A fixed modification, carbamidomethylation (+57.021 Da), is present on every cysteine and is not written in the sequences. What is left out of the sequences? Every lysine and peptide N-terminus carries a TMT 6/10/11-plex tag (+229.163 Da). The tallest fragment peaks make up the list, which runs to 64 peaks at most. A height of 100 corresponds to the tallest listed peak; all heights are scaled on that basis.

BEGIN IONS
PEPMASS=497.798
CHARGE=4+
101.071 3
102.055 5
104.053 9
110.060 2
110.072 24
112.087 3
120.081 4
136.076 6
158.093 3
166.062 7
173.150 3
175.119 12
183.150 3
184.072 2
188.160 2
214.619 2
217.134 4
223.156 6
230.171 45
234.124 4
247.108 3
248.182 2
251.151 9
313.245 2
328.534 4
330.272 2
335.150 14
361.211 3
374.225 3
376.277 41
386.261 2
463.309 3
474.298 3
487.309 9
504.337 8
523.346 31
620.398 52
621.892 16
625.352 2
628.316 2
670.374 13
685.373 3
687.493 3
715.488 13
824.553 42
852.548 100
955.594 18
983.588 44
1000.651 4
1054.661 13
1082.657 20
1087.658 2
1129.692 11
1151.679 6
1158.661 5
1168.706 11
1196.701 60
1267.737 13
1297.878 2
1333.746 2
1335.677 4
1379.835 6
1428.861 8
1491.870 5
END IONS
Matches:
1) KQHMVNATPFK (prob. 99%)
Mods: only the fixed ones; Share of listed intensity explained: 72%; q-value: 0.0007; Protein: Interferon-stimulated 20 kDa exonuclease-like 2 (ISG20L2, Q9H9L3); Position in protein: 234-244; Order taken from the database: K1-Q2
Explained peaks: immonium Q 101.071; immonium M 104.053; immonium H 110.072; immonium F 120.081; intact tag 230.171; b4+++ 328.534; y1 376.277; y2 523.346; y3 620.398; a2 687.493; b2 715.488; a3 824.553; b3 852.548; a4 955.594; b4 983.588; a5 1054.661; b5 1082.657; a6 1168.706; b6 1196.701; b7 1267.737

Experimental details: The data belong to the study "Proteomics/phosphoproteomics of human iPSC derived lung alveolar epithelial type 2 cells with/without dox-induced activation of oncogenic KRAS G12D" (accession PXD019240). Species: Homo sapiens. Recorded for this sample: strain: iPSC line with NKX2-1 GFP and SFTPC tdTomato reporters; material: iPSC-derived alveolar epithelial type 2 cells; genotype: doxycycline-inducible KRAS G12D in AAVS1; extract: whole proteome; tmt mix: doxycycline vs vehicle. The digest was prepared with trypsin. The data come from Q Exactive HF-X. These are deconvoluted peaks, so an ion of higher charge, the precursor included, can appear at its 1+ m/z.